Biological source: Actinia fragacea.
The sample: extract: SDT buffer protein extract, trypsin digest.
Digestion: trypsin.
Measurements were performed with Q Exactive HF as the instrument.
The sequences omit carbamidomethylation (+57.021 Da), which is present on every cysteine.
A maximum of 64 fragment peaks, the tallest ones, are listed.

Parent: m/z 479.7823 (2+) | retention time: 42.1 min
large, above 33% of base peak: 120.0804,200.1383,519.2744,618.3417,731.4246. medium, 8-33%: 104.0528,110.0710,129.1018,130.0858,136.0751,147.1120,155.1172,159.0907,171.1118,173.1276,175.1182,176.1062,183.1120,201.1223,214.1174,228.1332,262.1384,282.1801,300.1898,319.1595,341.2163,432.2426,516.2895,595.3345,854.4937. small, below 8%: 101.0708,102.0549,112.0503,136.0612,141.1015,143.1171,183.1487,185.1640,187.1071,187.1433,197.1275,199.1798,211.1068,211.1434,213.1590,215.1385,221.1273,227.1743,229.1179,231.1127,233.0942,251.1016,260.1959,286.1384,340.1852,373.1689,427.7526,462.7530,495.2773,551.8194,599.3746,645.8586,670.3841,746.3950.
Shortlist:
1. NLLVSLGDK (confidence 99%)
Modified residues: none
Error: +0.6 ppm
Intensity explained: 63%
Bonds covered: 7 of 8
Source protein: Myosin light chain 3, skeletal muscle isoform-like (LOC116306322, A0A6P8IYH4)
Fragment annotation: y(1) at 147.11, y(2) at 262.14, y(3) at 319.16, y(4) at 432.24, y(5) at 519.27, y(6) at 618.34, y(7) at 731.42, b(2) at 228.13, b(3) at 341.22, y(1)-H2O at 129.10, y(1)-NH3 at 130.09, b(2)-NH3 at 211.11, a(2) at 200.14, LG-CO internal at 143.12, LG internal at 171.11, SL-CO internal at 173.13, SL-H2O internal at 183.11, LV-CO internal at 185.16, VS internal at 187.11, LL-CO internal at 199.18, SL internal at 201.12, LV internal at 213.16, LL internal at 227.17, LVS-H2O internal at 282.18, LGD internal at 286.14, LVS internal at 300.19, SLGD internal at 373.17